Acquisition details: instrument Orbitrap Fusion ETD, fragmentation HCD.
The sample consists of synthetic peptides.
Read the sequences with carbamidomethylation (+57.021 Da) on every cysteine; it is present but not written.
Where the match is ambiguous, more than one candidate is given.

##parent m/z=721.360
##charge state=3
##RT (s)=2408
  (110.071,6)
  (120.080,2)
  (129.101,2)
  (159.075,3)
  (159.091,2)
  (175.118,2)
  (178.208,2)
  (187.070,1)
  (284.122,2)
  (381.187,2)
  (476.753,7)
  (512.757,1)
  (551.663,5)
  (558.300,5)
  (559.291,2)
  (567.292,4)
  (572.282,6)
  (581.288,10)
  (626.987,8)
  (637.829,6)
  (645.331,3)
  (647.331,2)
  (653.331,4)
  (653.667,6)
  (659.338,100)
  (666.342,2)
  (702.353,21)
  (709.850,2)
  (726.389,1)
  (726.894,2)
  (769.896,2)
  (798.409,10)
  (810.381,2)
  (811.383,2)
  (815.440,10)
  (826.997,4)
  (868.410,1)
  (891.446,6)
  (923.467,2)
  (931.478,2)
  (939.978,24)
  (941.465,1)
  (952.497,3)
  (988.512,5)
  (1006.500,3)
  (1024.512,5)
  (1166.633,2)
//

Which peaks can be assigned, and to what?
y19+++: 659.338
y18++: 939.978
y7+: 702.353
y16++: 798.409
y8+: 815.440
y18+++: 626.987
y9++: 476.753
y17++: 891.446
imm H: 110.071
y5+: 558.300
y19++: 988.512
y9+: 952.497
a2+: 159.075
y6+: 645.331
b3+: 284.122
y18-NH3++: 931.478
y15++: 769.896
y11+: 1166.633
y1+: 175.118
b4+: 381.187
imm W: 159.091
y14++: 726.389
b2+: 187.070

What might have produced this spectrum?
DAPPWGSGVELTHLGSPSAQR
Confidence in the match: 99%